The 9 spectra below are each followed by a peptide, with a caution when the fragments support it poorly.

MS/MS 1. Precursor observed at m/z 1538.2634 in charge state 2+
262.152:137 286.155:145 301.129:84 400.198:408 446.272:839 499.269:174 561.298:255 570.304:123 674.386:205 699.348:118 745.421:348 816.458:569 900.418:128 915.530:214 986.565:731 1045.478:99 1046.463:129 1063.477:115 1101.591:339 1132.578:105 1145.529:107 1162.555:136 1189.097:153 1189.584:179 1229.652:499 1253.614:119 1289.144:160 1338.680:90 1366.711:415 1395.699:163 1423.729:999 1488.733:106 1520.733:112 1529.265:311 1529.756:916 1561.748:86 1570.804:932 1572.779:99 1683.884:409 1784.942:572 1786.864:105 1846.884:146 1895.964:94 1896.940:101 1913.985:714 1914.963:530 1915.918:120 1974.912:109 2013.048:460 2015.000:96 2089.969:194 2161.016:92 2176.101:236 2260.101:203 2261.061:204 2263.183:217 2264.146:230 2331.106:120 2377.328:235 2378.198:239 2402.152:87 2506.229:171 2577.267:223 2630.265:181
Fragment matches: {"262.15": "y2 +SR", "446.27": "y4 +AL", "561.30": "y5 +D", "674.39": "y6 +L", "745.42": "y7 +A", "816.46": "y8 +A", "915.53": "y9 +V", "986.57": "y10 +A", "1101.59": "y11 +D", "1229.65": "y12 +Q", "1366.71": "y13 +H", "1423.73": "y14 +G", "1570.80": "y15 +F", "1683.88": "y16 +L", "1784.94": "y17 +T", "1913.99": "y18 +E", "2013.05": "y19 +V", "2176.10": "y20 +Y", "1189.10": "y22++ +NS", "2506.23": "y23 +E", "1253.61": "y23++", "2577.27": "y24 +A", "1289.14": "y24++", "1338.68": "y25++ +V", "1395.70": "y26++ +N", "1488.73": "y27++ +W", "286.16": "b2 +VW", "400.20": "b3 +N", "499.27": "b4 +V", "570.30": "b5 +A", "699.35": "b6 +E", "900.42": "b8 +NS", "1063.48": "b9 +Y", "1162.56": "b10 +V", "1846.88": "b16", "2089.97": "b18 +QD", "1045.48": "b18++", "2161.02": "b19 +A", "2331.11": "b21 +VA", "2402.15": "b22 +A", "2630.27": "b24 +LD", "1895.96": "y18-H2O", "1896.94": "y18-NH3", "1046.46": "b9-NH3", "1145.53": "b10-NH3", "1529.27": "p-H2O++", "1529.76": "p-NH3++", "301.13": "internal WN"}
First choice: VWNVAENSYVETLFGHQDAVAALDALSR [confident]
Precursor error: +0.8 ppm
Cleavages seen: 24 of 27
Protein: U3 small nucleolar RNA-interacting protein 2 (RRP9, O43818)
Organism: Homo sapiens

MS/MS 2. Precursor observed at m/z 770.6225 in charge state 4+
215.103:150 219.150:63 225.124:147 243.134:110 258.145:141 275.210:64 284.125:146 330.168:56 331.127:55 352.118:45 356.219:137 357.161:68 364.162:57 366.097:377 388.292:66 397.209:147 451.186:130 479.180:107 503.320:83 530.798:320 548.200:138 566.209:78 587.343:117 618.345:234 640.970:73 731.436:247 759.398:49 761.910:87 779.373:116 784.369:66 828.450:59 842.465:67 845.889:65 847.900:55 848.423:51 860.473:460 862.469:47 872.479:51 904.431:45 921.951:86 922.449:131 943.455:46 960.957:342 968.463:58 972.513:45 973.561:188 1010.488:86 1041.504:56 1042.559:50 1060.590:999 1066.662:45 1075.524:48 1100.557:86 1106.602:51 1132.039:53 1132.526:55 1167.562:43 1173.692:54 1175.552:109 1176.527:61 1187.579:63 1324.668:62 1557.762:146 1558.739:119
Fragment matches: {"904.43": "y7", "1100.56": "y9 +PV", "1187.58": "y10 +S", "1557.76": "y13 +PC(pam)V", "779.37": "y13++", "847.90": "y14++ +H", "960.96": "y16++ +PE", "640.97": "y16+++", "1010.49": "y17++ +V", "1175.55": "y20++ +SNE", "243.13": "b2 +(ac)-SL", "356.22": "b3 +I", "1132.04": "b20++", "225.12": "b2-H2O", "331.13": "internal SNE", "364.16": "internal PEH"}
First choice: (ac)-SLIC(pam)SISNEVPEHPC(pam)VSPVSNHVYER [fairly confident]
Precursor error: +2.3 ppm
Cleavages seen: 11 of 25
Protein: Pre-mRNA-processing factor 19 (PRPF19, Q9UMS4)
Organism: Homo sapiens

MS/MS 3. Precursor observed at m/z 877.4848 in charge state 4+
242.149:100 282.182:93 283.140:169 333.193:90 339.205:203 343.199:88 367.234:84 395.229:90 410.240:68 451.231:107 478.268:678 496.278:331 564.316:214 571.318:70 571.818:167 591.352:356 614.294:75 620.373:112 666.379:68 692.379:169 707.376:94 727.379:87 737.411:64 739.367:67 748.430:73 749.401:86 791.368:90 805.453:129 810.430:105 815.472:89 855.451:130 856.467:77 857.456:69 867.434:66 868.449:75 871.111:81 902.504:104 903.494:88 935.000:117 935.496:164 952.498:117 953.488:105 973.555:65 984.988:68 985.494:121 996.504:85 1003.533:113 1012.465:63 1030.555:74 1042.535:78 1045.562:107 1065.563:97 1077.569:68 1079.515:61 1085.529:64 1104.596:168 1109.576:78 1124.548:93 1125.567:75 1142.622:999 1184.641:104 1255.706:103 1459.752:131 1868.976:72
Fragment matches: {"333.19": "y2 +WK", "815.47": "y6", "1045.56": "y8 +TE", "1142.62": "y9 +P", "571.82": "y9++", "1255.71": "y10 +I", "1459.75": "y12 +GM(ox)", "1868.98": "y16", "935.00": "y16++", "395.23": "b4", "496.28": "b5 +T", "737.41": "b7 +IQ", "478.27": "b5-H2O", "591.35": "b6-H2O", "367.23": "a4", "242.15": "internal IQ", "282.18": "internal PAL", "283.14": "internal QPG", "339.21": "internal IQP", "343.20": "internal TIQ", "410.24": "internal QPAL", "451.23": "internal PGQPA", "564.32": "internal PGQPAL", "614.29": "internal PLAQGM(ox)", "620.37": "internal PALPLQ", "935.50": "y16++ iso1"}
First choice: (pyro)-QGLLTIQPGQPALPLQPLAQGM(ox)IPTELQQLWK [fairly confident]
Precursor error: +2.7 ppm
Cleavages seen: 10 of 31
Protein: Forkhead box protein P1 (FOXP1, Q9H334)
Organism: Homo sapiens

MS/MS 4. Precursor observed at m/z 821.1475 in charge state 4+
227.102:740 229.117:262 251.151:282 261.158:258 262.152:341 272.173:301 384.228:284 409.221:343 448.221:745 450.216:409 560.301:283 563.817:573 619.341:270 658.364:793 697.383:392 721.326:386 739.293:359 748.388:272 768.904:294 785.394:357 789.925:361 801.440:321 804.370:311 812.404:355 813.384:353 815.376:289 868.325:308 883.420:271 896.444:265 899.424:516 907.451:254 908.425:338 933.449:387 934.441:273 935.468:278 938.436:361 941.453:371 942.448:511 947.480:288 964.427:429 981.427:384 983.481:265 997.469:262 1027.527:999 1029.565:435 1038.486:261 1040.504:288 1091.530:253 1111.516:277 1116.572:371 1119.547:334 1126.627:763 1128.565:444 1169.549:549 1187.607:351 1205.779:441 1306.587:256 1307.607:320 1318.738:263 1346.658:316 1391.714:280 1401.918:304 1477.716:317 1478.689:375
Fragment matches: {"560.30": "y4", "801.44": "y6 +QL", "1027.53": "y8 +PE", "1128.57": "y9 +T", "1346.66": "y11 +SM", "1477.72": "y12 +M", "941.45": "y16++", "1040.50": "y18++ +PT", "785.39": "b8", "899.42": "b9 +N", "983.48": "y17-NH3++"}
First choice: TPIGTPAM(ox)NMATPTPGHIMSMTPEQLQAWR [leaning]; or TPIGTPAMNM(ox)ATPTPGHIMSMTPEQLQAWR [doubtful]
Protein: Splicing factor 3B subunit 1 (SF3B1, O75533)
Organism: Homo sapiens

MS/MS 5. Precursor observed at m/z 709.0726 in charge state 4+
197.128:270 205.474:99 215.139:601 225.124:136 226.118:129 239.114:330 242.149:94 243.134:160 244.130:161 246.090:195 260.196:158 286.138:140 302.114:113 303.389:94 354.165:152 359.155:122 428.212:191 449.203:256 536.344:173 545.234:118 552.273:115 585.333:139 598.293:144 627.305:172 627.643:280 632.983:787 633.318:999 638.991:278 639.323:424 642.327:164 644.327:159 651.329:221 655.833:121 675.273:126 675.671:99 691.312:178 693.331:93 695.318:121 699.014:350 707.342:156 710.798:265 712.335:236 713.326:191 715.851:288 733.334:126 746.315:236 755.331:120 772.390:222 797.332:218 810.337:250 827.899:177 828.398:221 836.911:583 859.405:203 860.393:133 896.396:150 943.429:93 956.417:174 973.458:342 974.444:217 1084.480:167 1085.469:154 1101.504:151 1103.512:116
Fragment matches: {"598.29": "y5", "712.34": "y6 +N", "859.41": "y7 +F", "973.46": "y8 +N", "1101.50": "y9 +Q", "707.34": "y12++ +AQL", "239.11": "b2 +TH", "675.27": "b11++", "710.80": "b12++ +A", "746.32": "b13++ +A", "810.34": "b14++ +Q", "896.40": "b23+++", "695.32": "y6-NH3", "956.42": "y8-NH3", "1084.48": "y9-NH3"}
First choice: THM(ox)ADENKNEYAAQLQNFNGEQHK [fairly confident]
Precursor error: +3.2 ppm
Cleavages seen: 11 of 23
Protein: Formin-binding protein 1-like (FNBP1L, Q5T0N5)
Organism: Homo sapiens

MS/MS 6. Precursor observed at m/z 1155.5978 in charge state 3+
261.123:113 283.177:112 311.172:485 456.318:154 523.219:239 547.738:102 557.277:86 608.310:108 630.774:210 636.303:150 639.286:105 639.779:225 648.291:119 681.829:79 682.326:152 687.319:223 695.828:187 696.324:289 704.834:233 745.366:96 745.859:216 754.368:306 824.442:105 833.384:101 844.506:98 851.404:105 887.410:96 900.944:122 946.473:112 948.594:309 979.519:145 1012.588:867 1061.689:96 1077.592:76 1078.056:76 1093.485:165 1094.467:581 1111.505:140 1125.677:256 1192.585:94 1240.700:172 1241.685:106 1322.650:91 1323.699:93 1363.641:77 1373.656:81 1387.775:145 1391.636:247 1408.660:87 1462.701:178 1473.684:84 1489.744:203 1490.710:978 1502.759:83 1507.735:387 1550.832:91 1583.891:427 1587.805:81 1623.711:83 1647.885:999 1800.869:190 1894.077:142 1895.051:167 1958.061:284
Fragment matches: {"456.32": "y4", "844.51": "y8", "1012.59": "y10 +PA", "1125.68": "y11 +L", "1240.70": "y12 +D", "1387.78": "y13 +F", "1550.83": "y14 +Y", "1647.89": "y15 +P", "824.44": "y15++", "1958.06": "y18 +PNV", "979.52": "y18++", "1111.51": "b10", "648.29": "b12++ +PS", "1408.66": "b13 +L", "704.83": "b13++", "1507.74": "b14 +V", "754.37": "b14++", "948.59": "y10-CH4SO", "1583.89": "y15-CH4SO", "1093.49": "b10-H2O", "1094.47": "b10-NH3", "547.74": "b10-NH3++", "639.29": "b12-H2O++", "639.78": "b12-NH3++", "1391.64": "b13-NH3", "695.83": "b13-H2O++", "696.32": "b13-NH3++", "1489.74": "b14-H2O", "1490.71": "b14-NH3", "745.37": "b14-H2O++", "745.86": "b14-NH3++", "851.40": "b16-NH3++", "1800.87": "b17-NH3", "900.94": "b17-NH3++", "261.12": "internal PY", "311.17": "internal VPN", "523.22": "internal PYFD", "557.28": "internal PAGLM(ox)A", "636.30": "internal PYFDL"}
First choice: QGPPHINHDDPSLVPNVPYFDLPAGLM(ox)APLVK [fairly confident]
Precursor error: +3.4 ppm
Cleavages seen: 12 of 31
Protein: Calcium homeostasis endoplasmic reticulum protein (CHERP, Q8IWX8)
Organism: Homo sapiens

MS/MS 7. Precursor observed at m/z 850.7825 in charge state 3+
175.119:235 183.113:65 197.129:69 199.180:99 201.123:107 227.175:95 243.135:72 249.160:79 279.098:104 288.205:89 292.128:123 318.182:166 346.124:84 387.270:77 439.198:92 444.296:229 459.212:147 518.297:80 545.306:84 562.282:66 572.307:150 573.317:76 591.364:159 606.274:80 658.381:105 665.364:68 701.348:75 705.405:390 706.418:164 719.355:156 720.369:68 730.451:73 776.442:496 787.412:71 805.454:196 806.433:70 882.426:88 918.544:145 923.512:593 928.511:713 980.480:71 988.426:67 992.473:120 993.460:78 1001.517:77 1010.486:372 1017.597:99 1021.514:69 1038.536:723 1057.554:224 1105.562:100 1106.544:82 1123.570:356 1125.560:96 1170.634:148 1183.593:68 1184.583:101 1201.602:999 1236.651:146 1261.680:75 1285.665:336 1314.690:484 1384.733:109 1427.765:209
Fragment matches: {"175.12": "y1 +R", "288.21": "y2 +L", "387.27": "y3 +V", "444.30": "y4 +G", "591.36": "y5 +F", "705.41": "y6 +N", "776.44": "y7 +A", "923.51": "y8 +F", "1038.54": "y9 +D", "1201.60": "y10 +Y", "1314.69": "y11 +I", "1427.77": "y12 +L", "201.12": "b2 +LS", "459.21": "b4 +EE", "719.36": "b6 +LF", "882.43": "b7 +Y", "1010.49": "b8 +Q", "1123.57": "b9 +I", "1236.65": "b10 +L", "1021.51": "y9-NH3", "1183.59": "y10-H2O", "1184.58": "y10-NH3", "183.11": "b2-H2O", "701.35": "b6-H2O", "992.47": "b8-H2O", "993.46": "b8-NH3", "1105.56": "b9-H2O", "1106.54": "b9-NH3", "199.18": "internal IL-CO", "227.18": "internal IL", "243.14": "internal EL", "279.10": "internal YD", "292.13": "internal YQ", "346.12": "internal SEE", "439.20": "internal FYQ", "518.30": "internal YQIL"}
First choice: LSEELFYQILIYDFANFGVLR [confident]
Precursor error: +2.0 ppm
Cleavages seen: 17 of 20
Protein: DNA mismatch repair protein Mlh1 (MLH1, P40692)
Organism: Homo sapiens

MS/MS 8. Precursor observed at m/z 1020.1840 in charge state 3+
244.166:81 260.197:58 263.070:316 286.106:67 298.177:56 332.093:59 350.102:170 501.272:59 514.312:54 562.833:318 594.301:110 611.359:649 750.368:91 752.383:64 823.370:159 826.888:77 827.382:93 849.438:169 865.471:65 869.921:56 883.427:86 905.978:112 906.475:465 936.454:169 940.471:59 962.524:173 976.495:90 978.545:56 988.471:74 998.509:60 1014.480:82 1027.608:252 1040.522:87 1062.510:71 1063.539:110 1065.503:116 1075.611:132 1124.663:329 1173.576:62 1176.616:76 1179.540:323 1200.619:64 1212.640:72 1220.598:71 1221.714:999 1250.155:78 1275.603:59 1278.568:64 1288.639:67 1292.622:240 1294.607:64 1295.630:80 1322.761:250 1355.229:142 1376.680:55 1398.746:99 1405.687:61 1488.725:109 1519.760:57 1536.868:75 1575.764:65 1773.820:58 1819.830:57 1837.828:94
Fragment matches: {"260.20": "y2 +IK", "1027.61": "y9", "514.31": "y9++", "1124.66": "y10 +P", "562.83": "y10++", "1221.71": "y11 +P", "611.36": "y11++", "1322.76": "y12 +T", "1536.87": "y14 +DV", "1250.16": "y23++", "1355.23": "y25++ +PL", "1398.75": "y26++ +S", "263.07": "b2 +DM(ox)", "350.10": "b3 +S", "1837.83": "b17", "286.11": "b3-CH4SO", "332.09": "b3-H2O", "1773.82": "b17-CH4SO", "1819.83": "b17-H2O", "298.18": "internal SPL"}
First choice: DM(ox)SPLSETEM(ox)ALGKDVTPPPETEVVLIK [fairly confident]
Precursor error: +5.4 ppm
Cleavages seen: 9 of 27
Protein: Microtubule-associated protein 4 (MAP4, P27816)
Organism: Homo sapiens

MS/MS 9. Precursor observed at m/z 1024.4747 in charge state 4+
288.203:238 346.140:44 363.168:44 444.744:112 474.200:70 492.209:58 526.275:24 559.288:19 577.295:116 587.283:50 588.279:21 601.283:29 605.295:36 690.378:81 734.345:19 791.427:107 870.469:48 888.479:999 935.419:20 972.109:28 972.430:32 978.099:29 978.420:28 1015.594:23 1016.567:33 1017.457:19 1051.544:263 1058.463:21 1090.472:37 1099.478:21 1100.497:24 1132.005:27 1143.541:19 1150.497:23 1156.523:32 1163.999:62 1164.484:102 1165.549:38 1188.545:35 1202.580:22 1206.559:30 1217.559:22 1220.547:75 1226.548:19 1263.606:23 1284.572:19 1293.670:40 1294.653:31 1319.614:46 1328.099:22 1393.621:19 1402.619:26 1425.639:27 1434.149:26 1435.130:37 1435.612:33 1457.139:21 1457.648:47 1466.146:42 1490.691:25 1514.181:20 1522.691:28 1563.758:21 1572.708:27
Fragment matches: {"288.20": "y2 +IR", "577.30": "y5 +SSD", "690.38": "y6 +I", "791.43": "y7 +T", "888.48": "y8 +P", "444.74": "y8++", "1051.54": "y9 +Y", "526.28": "y9++", "1293.67": "y11 +EL", "492.21": "b4", "605.30": "b5 +I", "1328.10": "b22++", "1466.15": "b24++ +M(ox)E", "1522.69": "b25++ +L", "559.29": "y5-H2O", "870.47": "y8-H2O", "346.14": "b3-H2O", "474.20": "b4-H2O", "587.28": "b5-H2O", "734.35": "b6-H2O", "1226.55": "b21-NH3++", "1457.14": "b24-H2O++", "1514.18": "b25-NH3++", "363.17": "internal SFQ", "601.28": "internal PTISSD", "1457.65": "b24-H2O++ iso1"}
First choice: ESFQIFLDELHEHGQLHSM(ox)SSWM(ox)ELYPTISSDIR [fairly confident]
Precursor error: -3.2 ppm
Cleavages seen: 11 of 33
Protein: Pre-mRNA-processing factor 40 homolog A (PRPF40A, O75400)
Organism: Homo sapiens

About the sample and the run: The sample analysed here came from Homo sapiens. Protease used: trypsin. Spectra were acquired by HCD fragmentation; the instrument was Q Exactive HF.